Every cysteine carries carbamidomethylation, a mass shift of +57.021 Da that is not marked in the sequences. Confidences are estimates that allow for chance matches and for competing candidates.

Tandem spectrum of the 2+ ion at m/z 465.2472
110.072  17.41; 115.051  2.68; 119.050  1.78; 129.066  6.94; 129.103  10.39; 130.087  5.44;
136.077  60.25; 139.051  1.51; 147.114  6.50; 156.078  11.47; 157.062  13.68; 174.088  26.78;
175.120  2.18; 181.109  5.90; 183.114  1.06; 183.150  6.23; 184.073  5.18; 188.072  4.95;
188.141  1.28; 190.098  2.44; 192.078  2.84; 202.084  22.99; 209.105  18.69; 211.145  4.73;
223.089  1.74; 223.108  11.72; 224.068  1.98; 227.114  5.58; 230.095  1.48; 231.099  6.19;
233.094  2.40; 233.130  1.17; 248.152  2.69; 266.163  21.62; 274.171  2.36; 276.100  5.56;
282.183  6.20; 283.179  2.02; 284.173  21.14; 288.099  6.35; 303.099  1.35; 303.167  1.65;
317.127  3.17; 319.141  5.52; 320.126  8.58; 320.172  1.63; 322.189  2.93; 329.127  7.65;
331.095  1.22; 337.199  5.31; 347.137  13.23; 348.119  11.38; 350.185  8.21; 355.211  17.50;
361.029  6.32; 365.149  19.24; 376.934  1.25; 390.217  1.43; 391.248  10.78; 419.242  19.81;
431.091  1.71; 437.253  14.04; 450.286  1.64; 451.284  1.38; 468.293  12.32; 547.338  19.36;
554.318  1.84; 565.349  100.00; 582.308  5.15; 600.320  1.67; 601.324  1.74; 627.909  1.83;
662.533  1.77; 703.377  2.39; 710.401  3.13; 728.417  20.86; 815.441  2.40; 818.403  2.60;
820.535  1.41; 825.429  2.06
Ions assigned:
- 147.114: y1
- 284.173: y2
- 355.211: y3
- 468.293: y4
- 565.349: y5
- 283.179: y5^2+
- 728.417: y6
- 815.441: y7
- 202.084: b2
- 365.149: b3
- 129.103: y1-H2O
- 130.087: y1-NH3
- 266.163: y2-H2O
- 337.199: y3-H2O
- 450.286: y4-H2O
- 184.073: b2-H2O
- 347.137: b3-H2O
- 348.119: b3-NH3
- 174.088: a2
- 181.109: int(AH-CO)
- 183.150: int(PL-CO)
- 209.105: int(AH)
- 211.145: int(PL)
- 282.183: int(PLA)
- 322.189: int(LAH)
- 419.242: int(PLAH)
- 110.072: imm H
- 136.077: imm Y
Proposed peptide: NSYPLAHK (99%)
PTMs: none; Calculated mass: 928.4767 Da; Error: +3.4 ppm; Share of listed intensity explained: 68%; Bonds covered: 7 of 7; Taxon: Homo sapiens; Neutral mass: 928.480 Da

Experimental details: This sample is of Homo sapiens origin. How were the ions fragmented? By HCD.